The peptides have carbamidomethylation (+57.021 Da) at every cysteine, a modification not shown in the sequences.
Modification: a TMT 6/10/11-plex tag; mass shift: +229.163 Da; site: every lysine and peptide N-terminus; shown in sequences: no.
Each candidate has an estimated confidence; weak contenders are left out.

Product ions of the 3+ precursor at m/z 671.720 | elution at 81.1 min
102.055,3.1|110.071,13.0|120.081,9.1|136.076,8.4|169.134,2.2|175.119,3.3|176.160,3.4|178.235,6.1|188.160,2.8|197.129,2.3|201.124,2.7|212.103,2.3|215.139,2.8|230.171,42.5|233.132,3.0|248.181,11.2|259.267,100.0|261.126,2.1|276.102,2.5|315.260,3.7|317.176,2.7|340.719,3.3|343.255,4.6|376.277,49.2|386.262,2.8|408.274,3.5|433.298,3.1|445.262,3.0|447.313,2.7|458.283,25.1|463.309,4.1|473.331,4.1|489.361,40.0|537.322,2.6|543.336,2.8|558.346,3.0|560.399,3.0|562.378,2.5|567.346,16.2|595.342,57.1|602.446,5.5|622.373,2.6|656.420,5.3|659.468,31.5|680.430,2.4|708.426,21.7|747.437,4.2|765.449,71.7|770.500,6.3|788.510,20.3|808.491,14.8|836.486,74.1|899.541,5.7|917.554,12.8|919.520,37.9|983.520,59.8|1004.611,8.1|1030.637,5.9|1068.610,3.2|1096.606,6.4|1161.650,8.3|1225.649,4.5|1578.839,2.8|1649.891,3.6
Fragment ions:
| m/z | ion |
|---|---|
| 376.28 | y1 |
| 489.36 | y2 |
| 602.45 | y3 |
| 659.47 | y4 |
| 788.51 | y5 |
| 917.55 | y6 |
| 1030.64 | y7 |
| 343.26 | b1 |
| 458.28 | b2 |
| 595.34 | b3 |
| 708.43 | b4 |
| 765.45 | b5 |
| 836.49 | b6 |
| 983.52 | b7 |
| 1096.61 | b8 |
| 1225.65 | b9 |
| 770.50 | y5-H2O |
| 899.54 | y6-H2O |
| 747.44 | b5-H2O |
| 919.52 | b7-CH4SO |
| 1161.65 | b9-CH4SO |
| 315.26 | a1 |
| 567.35 | a3 |
| 680.43 | a4 |
| 808.49 | a6 |
| 1068.61 | a8 |
| 233.13 | int M[+15.9949]L-CO |
| 261.13 | int M[+15.9949]L |
| 276.10 | int GAM[+15.9949] |
| 102.06 | immonium E |
| 110.07 | immonium H |
| 230.17 | tag ion |
Possible peptides:
#1 LDHLGAM[+15.9949]LEEGILK | very strong, 99%
Elemental formula: C84[13C]8H155N19[15N]2O26S; Calculated mass: 2012.1382 Da; Explained intensity: 75%; From protein: Glutamate-1-semialdehyde 2,1-aminomutase 2 (gsaB, P71084); Protein positions: 326-339; Taxon: Bacillus subtilis; Measured neutral mass: 2012.138 Da

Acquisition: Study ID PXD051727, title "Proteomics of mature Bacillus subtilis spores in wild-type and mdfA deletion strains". Sample source (organism): Bacillus subtilis PY79. Conditions of this sample: strain: PY79; material: mature spores; extract: high pH reversed-phase peptide fraction; fraction: 4. Cleaved with trypsin. Acquisition instrument: Orbitrap Fusion.